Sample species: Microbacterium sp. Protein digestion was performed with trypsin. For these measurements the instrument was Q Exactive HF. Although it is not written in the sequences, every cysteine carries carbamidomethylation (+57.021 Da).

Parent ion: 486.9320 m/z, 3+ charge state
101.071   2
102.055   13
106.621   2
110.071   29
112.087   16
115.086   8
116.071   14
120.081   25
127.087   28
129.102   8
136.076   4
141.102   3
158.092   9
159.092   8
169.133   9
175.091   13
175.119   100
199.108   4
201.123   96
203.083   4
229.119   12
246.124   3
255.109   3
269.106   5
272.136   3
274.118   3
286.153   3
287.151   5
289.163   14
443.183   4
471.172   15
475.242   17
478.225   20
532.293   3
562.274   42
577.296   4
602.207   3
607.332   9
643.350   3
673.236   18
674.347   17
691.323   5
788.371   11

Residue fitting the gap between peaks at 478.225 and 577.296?
A gap of 99.071 fits valine (V), residue mass 99.068.

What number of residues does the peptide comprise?
The peptide is 12 residues long.

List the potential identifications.
#1 DLFRPRPVSTDR, 0.99

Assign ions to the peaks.
y1 +R 175.119
y4 +STD 478.225
y5 +V 577.296
y6 +P 674.347
b2 +DL 229.119
b4 +FR 532.293
y1-17 158.092
y2-18 272.136
y10-17^2+ 607.332
a2 201.123
imm R-17 112.087
imm F 120.081

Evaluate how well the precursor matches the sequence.
Theoretical m/z 486.9319; mass error +0.2 ppm.

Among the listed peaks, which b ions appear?
b2 and b4.

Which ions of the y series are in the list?
y1, y4, y5 and y6.

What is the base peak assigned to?
That's y1 at m/z 175.119, in other words the last residue (R), charge 1+.